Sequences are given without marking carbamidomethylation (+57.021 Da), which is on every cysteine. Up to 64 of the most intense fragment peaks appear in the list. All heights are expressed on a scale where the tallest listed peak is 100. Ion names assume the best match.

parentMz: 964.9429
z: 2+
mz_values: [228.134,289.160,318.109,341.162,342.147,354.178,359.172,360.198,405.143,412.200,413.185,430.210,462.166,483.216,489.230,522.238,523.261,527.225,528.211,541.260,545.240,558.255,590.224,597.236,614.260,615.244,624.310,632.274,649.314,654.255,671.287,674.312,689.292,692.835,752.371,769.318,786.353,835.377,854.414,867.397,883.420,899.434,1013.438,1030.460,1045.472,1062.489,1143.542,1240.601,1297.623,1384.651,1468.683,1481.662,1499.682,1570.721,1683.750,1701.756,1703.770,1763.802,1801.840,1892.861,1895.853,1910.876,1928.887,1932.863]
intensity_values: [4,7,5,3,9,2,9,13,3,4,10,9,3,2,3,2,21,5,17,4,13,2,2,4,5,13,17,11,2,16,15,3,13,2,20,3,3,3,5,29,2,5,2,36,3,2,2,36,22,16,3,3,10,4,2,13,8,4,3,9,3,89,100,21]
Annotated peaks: 228.134: b2+, 289.160: y3+, 341.162: b3-H2O+, 342.147: b3-NH3+, 359.172: b3+, 360.198: y4+, 405.143: internal MADS, 412.200: b4-H2O+, 413.185: b4-NH3+, 430.210: b4+, 523.261: y5+, 527.225: b5-H2O+, 528.211: b5-NH3+, 545.240: b5+, 614.260: b6-H2O+, 615.244: b6-NH3+, 624.310: y6+, 632.274: b6+, 649.314: y12++, 671.287: b7-H2O+, 689.292: b7+, 692.835: y13++, 752.371: y7+, 769.318: b8-NH3+, 786.353: b8+, 867.397: y8+, 899.434: b9+, 1013.438: y9-NH3+, 1030.460: y9+, 1045.472: b10-NH3+, 1062.489: b10+, 1143.542: y10+, 1240.601: y11+, 1297.623: y12+, 1384.651: y13+, 1481.662: y14-H2O+, 1499.682: y14+, 1570.721: y15+, 1683.750: y16-H2O+, 1701.756: y16+, 1928.887: precursor+
Peptide: QVMADSGPIYDQTYAGGR
Conf.: 99%
Molecular formula: C82H125N23O29S
Matched intensity: 73%
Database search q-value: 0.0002
Protein match: Thrombospondin-2 (THBS2, P35442)
Position in protein: 1132-1149
Taxon: Homo sapiens
Order not shown by the fragments: Q1-V2, G16-R18

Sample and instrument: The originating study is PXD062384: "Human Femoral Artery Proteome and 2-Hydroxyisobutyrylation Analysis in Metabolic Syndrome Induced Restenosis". The sample was prepared from Homo sapiens. Digestion protease: trypsin. Note that the instrument was timsTOF Pro. Where isotope peaks gave a fragment's charge, it was converted to its singly charged m/z.